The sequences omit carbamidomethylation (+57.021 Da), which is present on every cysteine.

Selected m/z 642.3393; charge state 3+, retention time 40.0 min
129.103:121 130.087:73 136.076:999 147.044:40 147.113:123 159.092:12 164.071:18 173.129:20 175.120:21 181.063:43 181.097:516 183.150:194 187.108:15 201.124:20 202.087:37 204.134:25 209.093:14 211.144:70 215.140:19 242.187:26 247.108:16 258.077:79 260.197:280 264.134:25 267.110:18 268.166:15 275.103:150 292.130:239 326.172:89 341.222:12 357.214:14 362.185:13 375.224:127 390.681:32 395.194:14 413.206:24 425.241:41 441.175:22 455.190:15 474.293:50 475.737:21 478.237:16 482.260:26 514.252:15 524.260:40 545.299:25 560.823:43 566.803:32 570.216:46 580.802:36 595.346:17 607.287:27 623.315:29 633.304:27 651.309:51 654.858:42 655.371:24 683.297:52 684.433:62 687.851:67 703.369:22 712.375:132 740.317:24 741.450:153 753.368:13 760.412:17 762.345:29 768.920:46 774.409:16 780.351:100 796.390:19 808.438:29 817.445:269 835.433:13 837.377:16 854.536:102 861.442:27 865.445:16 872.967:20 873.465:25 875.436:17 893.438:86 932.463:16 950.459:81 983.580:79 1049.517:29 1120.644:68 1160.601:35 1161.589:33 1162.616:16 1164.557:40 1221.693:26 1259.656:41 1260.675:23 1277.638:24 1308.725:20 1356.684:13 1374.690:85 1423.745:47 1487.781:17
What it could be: {"YQPIN[Deamidated]STHELGPLVDLK": "very strong"}
PTMs: deamidation on N5
Molecular formula: C87H137N21O28
Theoretical neutral mass: 1923.9942 Da
Mass error: +1.0 ppm
Share of listed intensity explained: 64%
Bond coverage: 14 of 16
Protein: Neuronal cell adhesion molecule (NRCAM, Q92823)
Taxon: Homo sapiens
Neutral mass: 1923.996 Da
Ion assignments:
| m/z | ion |
|---|---|
| 129.103 | y(1)-18 |
| 130.087 | y(1)-17 |
| 136.076 | immonium Y |
| 147.113 | y(1) |
| 183.150 | int PI-28 |
| 211.144 | int PI |
| 242.187 | y(2)-18 |
| 260.197 | y(2) |
| 264.134 | a(2) |
| 267.110 | int HE |
| 268.166 | int LGP |
| 275.103 | b(2)-17 |
| 292.130 | b(2) |
| 326.172 | int PIN[Deamidated] |
| 357.214 | y(3)-18 |
| 375.224 | y(3) |
| 413.206 | int PIN[Deamidated]S |
| 425.241 | int PLVD |
| 441.175 | int N[Deamidated]STH |
| 455.190 | int STHE |
| 474.293 | y(4) |
| 514.252 | int PIN[Deamidated]ST |
| 545.299 | y(15)^3+ |
| 560.823 | y(10)^2+ |
| 651.309 | int PIN[Deamidated]STH |
| 654.858 | y(12)^2+ |
| 684.433 | y(6) |
| 703.369 | y(13)-18^2+ |
| 712.375 | y(13)^2+ |
| 741.450 | y(7) |
| 760.412 | y(14)-17^2+ |
| 768.920 | y(14)^2+ |
| 808.438 | y(15)-18^2+ |
| 817.445 | y(15)^2+ |
| 854.536 | y(8) |
| 872.967 | y(16)-17^2+ |
| 873.465 | y(16)-17^2+ 13C |
| 983.580 | y(9) |
| 1120.644 | y(10) |
| 1221.693 | y(11) |
| 1308.725 | y(12) |
| 1423.745 | y(13) |

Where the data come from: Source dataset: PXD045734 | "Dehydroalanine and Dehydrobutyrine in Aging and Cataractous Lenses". The sample comes from Homo sapiens. Conditions of this sample: material: lens fiber cells; extract: urea-insoluble fraction. Cleavage enzyme: trypsin. Peptides were fragmented with HCD and the spectra were recorded on Q Exactive.